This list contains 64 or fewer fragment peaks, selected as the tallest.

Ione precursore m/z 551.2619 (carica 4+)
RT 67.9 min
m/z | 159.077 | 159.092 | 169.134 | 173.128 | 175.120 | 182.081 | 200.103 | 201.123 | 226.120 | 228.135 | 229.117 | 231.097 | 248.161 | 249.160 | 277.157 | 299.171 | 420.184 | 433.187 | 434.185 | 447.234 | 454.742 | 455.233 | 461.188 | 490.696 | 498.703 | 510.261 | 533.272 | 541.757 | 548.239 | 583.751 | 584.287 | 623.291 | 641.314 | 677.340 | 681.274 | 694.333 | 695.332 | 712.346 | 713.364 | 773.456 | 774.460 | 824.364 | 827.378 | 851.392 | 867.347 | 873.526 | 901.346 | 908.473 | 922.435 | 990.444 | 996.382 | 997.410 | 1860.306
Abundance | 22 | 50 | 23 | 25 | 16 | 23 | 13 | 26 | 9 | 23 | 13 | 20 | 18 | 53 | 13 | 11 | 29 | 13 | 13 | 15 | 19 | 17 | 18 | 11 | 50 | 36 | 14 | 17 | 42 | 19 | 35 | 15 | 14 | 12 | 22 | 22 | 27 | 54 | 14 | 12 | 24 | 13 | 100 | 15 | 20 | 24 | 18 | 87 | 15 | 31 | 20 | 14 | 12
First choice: DAHHYGWEVAQPVQHNWK
Estimated probability: 0.99
Mods: none; Monoisotopic mass: 2201.0191 Da; Precursor mass error: -0.3 ppm; From protein: Thioredoxin reductase 2, mitochondrial (Txnrd2, Q9JLT4); Residues: 109-126; Observed mass: 2201.018 Da
Matched peaks: a2+ at 159.077 | immonium W at 159.092 | internal AQ at 200.103 | internal EV-CO at 201.123 | internal QP at 226.120 | internal VQ at 228.135 | internal EV at 229.117 | b4++ at 231.097 | internal VAQ at 299.171 | b7++ at 434.185 | y3+ at 447.234 | y7++ at 454.742 | b4+ at 461.188 | b8++ at 498.703 | y8-NH3++ at 510.261 | b9++ at 548.239 | b10++ at 583.751 | y4+ at 584.287 | b6+ at 681.274 | y5-NH3+ at 695.332 | y5+ at 712.346 | b7+ at 867.347 | y7+ at 908.473 | b8+ at 996.382

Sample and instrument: Species sampled: Mus musculus. The sample was digested using trypsin. MS instrument: Orbitrap Exploris 480 | fragmentation: HCD.